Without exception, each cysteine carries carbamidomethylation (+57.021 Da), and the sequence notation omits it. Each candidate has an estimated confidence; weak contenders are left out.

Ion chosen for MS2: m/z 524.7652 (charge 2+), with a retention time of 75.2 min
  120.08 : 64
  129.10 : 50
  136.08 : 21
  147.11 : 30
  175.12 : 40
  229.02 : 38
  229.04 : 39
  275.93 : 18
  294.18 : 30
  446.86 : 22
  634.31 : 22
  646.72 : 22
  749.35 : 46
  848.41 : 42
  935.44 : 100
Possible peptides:
1. ISVDCLWR | high
Modified residues: only the fixed ones
Precursor error: -1.2 ppm
Intensity explained: 43%
Bonds covered: 5 of 7
Source protein: NACHT and WD repeat domain-containing protein 2 (NWD2, Q9ULI1)
Neutral mass: 1047.516 Da
Residues the ladder does not order: C5-W7
Assigned peaks: y1 = 175.12; y4 = 634.31; y5 = 749.35; y6 = 848.41; y7 = 935.44

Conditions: The material is from Homo sapiens. Conditions of this sample: material: frontal cortex; clinical group: Alzheimer's disease. The sample was digested using trypsin. Recorded with HCD fragmentation (instrument: Orbitrap Eclipse).